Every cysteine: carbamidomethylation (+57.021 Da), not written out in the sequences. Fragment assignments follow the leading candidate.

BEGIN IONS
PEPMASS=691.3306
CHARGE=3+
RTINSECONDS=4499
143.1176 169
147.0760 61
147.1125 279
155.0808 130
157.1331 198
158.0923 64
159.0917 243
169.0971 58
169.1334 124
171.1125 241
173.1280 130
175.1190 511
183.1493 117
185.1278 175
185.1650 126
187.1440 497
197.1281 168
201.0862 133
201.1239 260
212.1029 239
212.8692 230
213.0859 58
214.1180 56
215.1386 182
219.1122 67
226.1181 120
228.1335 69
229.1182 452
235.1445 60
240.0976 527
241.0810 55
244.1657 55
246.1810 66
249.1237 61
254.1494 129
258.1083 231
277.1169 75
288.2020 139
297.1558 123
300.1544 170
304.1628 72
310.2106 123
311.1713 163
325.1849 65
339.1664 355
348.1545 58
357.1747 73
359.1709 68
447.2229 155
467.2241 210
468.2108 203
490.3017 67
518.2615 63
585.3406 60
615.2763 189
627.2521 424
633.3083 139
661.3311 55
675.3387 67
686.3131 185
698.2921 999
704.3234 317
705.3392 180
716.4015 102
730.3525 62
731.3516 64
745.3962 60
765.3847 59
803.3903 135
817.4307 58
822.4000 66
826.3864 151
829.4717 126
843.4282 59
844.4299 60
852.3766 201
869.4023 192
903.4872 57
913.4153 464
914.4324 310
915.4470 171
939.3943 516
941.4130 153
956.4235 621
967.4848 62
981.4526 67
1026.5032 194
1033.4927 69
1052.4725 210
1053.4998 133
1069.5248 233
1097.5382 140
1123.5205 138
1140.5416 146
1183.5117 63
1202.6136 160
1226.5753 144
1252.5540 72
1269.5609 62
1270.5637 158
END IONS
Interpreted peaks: -
First choice: unknown

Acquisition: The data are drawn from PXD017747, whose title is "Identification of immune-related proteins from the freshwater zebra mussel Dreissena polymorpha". The sample comes from Dreissena polymorpha. The sample was digested using trypsin. The experiment used Q Exactive HF as its mass spectrometer.